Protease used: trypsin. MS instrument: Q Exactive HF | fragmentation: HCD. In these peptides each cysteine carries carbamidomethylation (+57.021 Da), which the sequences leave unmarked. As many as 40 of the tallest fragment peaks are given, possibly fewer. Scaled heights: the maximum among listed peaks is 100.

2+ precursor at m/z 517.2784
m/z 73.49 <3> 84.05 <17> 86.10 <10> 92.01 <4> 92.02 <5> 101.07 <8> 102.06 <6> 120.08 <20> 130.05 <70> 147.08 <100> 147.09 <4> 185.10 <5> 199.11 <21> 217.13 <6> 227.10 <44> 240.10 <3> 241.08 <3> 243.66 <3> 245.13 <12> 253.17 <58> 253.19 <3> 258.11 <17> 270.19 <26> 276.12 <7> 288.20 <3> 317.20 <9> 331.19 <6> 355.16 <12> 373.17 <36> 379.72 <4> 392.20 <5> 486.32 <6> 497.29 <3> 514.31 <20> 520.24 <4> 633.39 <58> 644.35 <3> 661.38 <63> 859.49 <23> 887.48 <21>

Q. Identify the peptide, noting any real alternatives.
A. IRPFFPEQ, probability 99%

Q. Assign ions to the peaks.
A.
84.05  immonium E-H2O
86.10  immonium L/I
101.07  immonium Q
102.06  immonium E
120.08  immonium F
130.05  y1-NH3
147.08  y1
199.11  PE-CO internal
217.13  PF-CO internal
227.10  PE internal
245.13  PF internal
253.17  b2-NH3
258.11  y2-H2O
270.19  b2
276.12  y2
331.19  b5^2
355.16  y3-H2O
373.17  y3
379.72  b6^2
392.20  PFF internal
486.32  a4
497.29  b4-NH3
514.31  b4
520.24  y4
633.39  a5
644.35  b5-NH3
661.38  b5
859.49  a7
887.48  b7

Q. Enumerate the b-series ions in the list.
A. b2, b4, b5, b6 and b7.

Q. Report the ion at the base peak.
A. The m/z 147.08 peak is y1, meaning the last residue (Q), charge 1+.

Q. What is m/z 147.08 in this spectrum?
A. The signal at m/z 147.08 is annotated y1: the last residue (Q), charge 1+.

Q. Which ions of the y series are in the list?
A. y1, y2, y3 and y4.